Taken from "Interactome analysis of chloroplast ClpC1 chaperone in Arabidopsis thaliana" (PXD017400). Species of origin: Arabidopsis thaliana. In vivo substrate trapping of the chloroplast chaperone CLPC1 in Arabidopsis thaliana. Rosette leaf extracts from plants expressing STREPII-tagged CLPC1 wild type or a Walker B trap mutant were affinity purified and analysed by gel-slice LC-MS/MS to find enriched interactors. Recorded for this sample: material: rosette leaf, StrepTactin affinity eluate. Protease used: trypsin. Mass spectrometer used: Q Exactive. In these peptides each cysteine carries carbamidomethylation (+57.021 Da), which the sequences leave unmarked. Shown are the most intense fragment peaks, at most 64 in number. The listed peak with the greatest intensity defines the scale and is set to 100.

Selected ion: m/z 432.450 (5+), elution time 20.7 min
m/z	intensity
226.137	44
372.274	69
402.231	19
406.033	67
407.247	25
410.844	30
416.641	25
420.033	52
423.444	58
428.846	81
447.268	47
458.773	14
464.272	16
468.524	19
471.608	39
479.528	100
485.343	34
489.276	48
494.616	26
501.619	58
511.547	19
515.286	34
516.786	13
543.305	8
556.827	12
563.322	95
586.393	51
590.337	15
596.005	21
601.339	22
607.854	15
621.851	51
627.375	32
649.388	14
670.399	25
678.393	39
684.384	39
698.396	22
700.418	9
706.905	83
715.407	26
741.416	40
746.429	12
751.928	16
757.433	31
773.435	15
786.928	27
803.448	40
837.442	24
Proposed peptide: unidentified
Neutral mass: 2157.214 Da